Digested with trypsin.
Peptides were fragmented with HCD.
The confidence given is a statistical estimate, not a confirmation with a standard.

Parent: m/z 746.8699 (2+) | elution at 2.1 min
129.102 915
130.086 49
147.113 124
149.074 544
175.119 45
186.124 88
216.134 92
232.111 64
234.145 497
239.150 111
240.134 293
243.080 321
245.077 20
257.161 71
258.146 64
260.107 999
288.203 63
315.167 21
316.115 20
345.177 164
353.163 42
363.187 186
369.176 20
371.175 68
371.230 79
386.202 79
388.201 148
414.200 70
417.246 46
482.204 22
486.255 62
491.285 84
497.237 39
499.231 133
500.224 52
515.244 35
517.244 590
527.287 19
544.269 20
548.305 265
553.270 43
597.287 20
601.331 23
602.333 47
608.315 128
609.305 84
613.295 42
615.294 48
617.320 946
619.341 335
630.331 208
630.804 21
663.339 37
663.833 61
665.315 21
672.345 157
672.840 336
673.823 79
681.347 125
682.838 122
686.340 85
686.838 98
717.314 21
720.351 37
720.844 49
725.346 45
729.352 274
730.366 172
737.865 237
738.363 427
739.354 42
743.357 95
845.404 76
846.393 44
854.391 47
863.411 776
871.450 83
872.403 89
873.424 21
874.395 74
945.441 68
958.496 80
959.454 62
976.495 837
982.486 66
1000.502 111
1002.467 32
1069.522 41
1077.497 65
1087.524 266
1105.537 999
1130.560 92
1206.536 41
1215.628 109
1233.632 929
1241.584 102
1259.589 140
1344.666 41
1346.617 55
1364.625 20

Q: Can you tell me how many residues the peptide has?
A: A total of 13 residues.

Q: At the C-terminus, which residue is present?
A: Lysine (K).

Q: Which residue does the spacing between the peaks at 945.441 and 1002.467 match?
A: The difference is 57.026, which corresponds to glycine (G), residue mass 57.021.

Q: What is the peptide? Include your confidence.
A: {"MQKEIDEAGKESK": 0.99}

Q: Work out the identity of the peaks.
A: y1 = 147.11; y2 = 234.15; y3 = 363.19; y4 = 491.29; y5 = 548.31; y6 = 619.34; y8 = 863.41; y9 = 976.50; y10 = 1105.54; y10^2 = 553.27; y11 = 1233.63; y11^2 = 617.32; y12^2 = 681.35; b2 = 260.11; b3 = 388.20; b4 = 517.24; b5 = 630.33; b7 = 874.40; b8 = 945.44; b9 = 1002.47; b10 = 1130.56; b11 = 1259.59; b12 = 1346.62; b12^2 = 673.82; y1-H2O = 129.10; y1-NH3 = 130.09; y2-H2O = 216.13; y3-H2O = 345.18; y6-H2O = 601.33; y7-H2O = 730.37; y8-H2O = 845.40; y8-NH3 = 846.39; y9-H2O = 958.50; y10-H2O = 1087.52; y10-H2O^2 = 544.27; y11-H2O = 1215.63; y11-H2O^2 = 608.32; y12-NH3 = 1344.67; y12-H2O^2 = 672.35; y12-NH3^2 = 672.84; b2-NH3 = 243.08; b3-NH3 = 371.18; b4-H2O = 499.23; b4-NH3 = 500.22; b5-NH3 = 613.30; b11-H2O = 1241.58; a2 = 232.11; a5 = 602.33; prec-H2O^2 = 737.87; prec-NH3^2 = 738.36; internal GK = 186.12; internal KE-H2O = 240.13; internal DE = 245.08; internal QK = 257.16; internal KE = 258.15; internal GKE = 315.17; internal DEA = 316.12; internal KEI = 371.23; internal QKE = 386.20; internal KEID = 486.26

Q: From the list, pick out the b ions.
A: b2, b3, b4, b5, b7, b8, b9, b10, b11 and b12.